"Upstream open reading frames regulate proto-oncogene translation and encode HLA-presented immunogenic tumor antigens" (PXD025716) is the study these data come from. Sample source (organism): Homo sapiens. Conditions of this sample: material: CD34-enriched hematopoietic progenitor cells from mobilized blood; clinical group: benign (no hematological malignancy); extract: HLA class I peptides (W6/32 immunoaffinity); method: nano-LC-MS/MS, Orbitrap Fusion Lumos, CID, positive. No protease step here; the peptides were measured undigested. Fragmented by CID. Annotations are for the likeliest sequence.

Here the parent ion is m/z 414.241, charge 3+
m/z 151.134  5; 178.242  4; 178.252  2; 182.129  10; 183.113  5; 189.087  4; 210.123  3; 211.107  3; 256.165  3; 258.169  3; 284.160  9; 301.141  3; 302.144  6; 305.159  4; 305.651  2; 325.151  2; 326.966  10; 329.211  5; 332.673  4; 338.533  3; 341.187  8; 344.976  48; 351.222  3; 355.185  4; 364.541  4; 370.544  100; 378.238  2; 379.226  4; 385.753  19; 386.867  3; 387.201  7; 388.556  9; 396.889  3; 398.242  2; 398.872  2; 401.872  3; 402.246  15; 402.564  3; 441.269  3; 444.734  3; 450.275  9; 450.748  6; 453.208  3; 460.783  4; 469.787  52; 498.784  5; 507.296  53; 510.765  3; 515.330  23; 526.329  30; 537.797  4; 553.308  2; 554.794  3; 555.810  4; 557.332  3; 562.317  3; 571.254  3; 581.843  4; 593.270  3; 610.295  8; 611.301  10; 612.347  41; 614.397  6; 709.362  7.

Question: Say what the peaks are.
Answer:
m/z 507.296: y8 2+
m/z 515.330: y4
m/z 385.753: y6 2+
m/z 402.246: y3
m/z 450.275: y7 2+
m/z 610.295: b5-NH3
m/z 709.362: b6-NH3
m/z 614.397: y5
m/z 498.784: y8-NH3 2+
m/z 355.185: b6-NH3 2+
m/z 305.159: b5-H2O 2+
m/z 258.169: y4 2+
m/z 453.208: b4-H2O
m/z 441.269: y7-H2O 2+
m/z 210.123: b2-H2O
m/z 211.107: b2-NH3
m/z 338.533: y8 3+
m/z 325.151: b3-NH3
m/z 305.651: b5-NH3 2+

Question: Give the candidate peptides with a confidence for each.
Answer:
* QVNERVLNRL - very strong, 99%